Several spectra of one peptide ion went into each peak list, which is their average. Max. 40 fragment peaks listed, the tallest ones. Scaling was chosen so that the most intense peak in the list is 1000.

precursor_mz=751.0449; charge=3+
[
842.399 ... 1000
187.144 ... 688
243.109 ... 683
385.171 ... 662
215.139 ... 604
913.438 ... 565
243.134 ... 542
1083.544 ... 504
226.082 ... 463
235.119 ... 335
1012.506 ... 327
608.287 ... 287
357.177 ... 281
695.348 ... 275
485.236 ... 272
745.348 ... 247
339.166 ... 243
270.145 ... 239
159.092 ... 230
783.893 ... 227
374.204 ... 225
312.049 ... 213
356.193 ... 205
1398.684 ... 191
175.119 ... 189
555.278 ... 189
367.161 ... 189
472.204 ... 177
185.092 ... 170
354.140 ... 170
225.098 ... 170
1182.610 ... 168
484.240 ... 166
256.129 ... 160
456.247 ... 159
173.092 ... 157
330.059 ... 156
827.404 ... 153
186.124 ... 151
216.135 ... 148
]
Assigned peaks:
  608.29 y6
  745.35 y7
  842.40 y8
  913.44 y9
  1012.51 y10
  1083.54 y11
  1182.61 y12
  1398.68 y14
  783.89 y16^2+
  827.40 y17^2+
  243.13 b2
  357.18 b3
  485.24 b4
  173.09 y3-H2O^2+
  339.17 b3-H2O
  215.14 a2
  185.09 internal-SP
  216.14 internal-SK
  225.10 internal-HS
  235.12 internal-PH
  243.11 internal-NQ
  256.13 internal-SPA
  270.15 internal-PAT
  356.19 internal-NQL
  374.20 internal-SASK
  385.17 internal-PATD
  484.24 internal-PATDV
  555.28 internal-PATDVA
Suggested sequence: LENQLSPATDVAVAPHSSASKE (very high)
PTMs: none | Calculated monoisotopic mass: 2250.1128 Da | Share of listed intensity explained: 75% | Bonds covered: 13 of 21 | Residues whose order the peaks leave open: L1-E2, P7-A8, T9-D10, S17-E22

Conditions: Origin (species): Escherichia coli. Fragmentation type: HCD.